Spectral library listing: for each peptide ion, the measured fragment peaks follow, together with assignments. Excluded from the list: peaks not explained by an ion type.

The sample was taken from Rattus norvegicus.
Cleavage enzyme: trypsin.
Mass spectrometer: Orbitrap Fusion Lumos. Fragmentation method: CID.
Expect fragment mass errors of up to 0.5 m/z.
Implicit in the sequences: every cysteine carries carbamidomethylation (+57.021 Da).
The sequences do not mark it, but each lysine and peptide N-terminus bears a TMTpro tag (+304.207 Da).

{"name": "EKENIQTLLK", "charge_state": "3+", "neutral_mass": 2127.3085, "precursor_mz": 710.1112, "productMz": [451.38, 452.27, 498.40, 555.45, 564.43, 565.48, 612.01, 676.04, 677.65, 678.56, 704.24, 717.56, 726.57, 774.14, 778.56, 779.57, 782.95, 839.67, 848.20, 889.57, 906.60, 907.52, 1019.72, 1133.76, 1262.73, 1263.78], "RelativeIntensity": [75, 10, 18, 40, 73, 16, 63, 100, 40, 12, 29, 17, 59, 58, 49, 11, 58, 57, 15, 14, 25, 7, 5, 8, 9, 6], "ann": ["y1+", "y1+ isotope", "b3++", "b4++", "y2+", "y2+ isotope", "b5++", "b6++", "y3+", "y3+ isotope", "prec-H2O+++", "b7-H2O++", "b7++", "b8-H2O++", "y4+", "y4+ isotope", "b8++", "b9++", "y9++", "y5-NH3+", "y5+", "y5+ isotope", "y6+", "y7+", "y8+", "y8+ isotope"]}
P(correct): 0.99